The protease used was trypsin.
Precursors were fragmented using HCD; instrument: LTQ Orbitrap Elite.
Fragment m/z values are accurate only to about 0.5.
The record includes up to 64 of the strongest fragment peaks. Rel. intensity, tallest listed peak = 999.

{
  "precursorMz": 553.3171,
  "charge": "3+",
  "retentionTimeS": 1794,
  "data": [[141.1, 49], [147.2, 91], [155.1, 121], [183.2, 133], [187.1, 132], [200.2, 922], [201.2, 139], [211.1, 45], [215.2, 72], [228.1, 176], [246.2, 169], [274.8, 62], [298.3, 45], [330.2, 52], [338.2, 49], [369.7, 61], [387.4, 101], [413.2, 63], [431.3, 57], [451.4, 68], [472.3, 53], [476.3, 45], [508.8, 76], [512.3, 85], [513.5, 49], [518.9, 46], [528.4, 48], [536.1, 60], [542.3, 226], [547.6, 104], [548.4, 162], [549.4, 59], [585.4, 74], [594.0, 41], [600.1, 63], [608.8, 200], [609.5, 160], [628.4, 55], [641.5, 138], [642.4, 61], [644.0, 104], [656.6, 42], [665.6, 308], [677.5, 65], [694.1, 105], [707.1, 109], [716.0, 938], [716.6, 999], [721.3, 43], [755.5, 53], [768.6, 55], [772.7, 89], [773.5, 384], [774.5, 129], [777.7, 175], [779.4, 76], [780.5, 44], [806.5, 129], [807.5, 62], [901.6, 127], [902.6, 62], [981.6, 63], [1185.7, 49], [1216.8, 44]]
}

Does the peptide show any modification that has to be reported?
Negative.

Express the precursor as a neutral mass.
Multiplying (m/z − 1.00728) by 3 gives a neutral mass of 1656.929 Da.

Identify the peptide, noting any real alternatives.
NITLDTVKPTVTEVK
Reliability: 99%

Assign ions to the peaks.
y1 +K: 147.2
y2 +V: 246.2
y4 +TE: 476.3
y7 +PTV: 773.5
y7^2+: 387.4
y8 +K: 901.6
y8^2+: 451.4
y11 +DTV: 1216.8
y11^2+: 608.8
y12^2+ +L: 665.6
y13^2+ +T: 716.0
y14^2+ +I: 772.7
b2 +NI: 228.1
y7-H2O: 755.5
b2-NH3: 211.1
b6-NH3: 641.5
a2: 200.2
b10^2+ or y10-H2O^2+: 542.3
b13^2+ or y13-H2O^2+: 707.1
p-H2O^3+: 547.6
y7 isotope: 774.5
y8 isotope: 902.6

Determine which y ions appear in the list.
y1, y2, y4, y7, y8, y11, y12, y13 and y14.

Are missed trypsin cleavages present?
None present.

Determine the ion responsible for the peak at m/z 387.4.
m/z 387.4 is assigned as y7^2+, that is, the last 7 residues (PTVTEVK), charge 2+.

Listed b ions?
b2.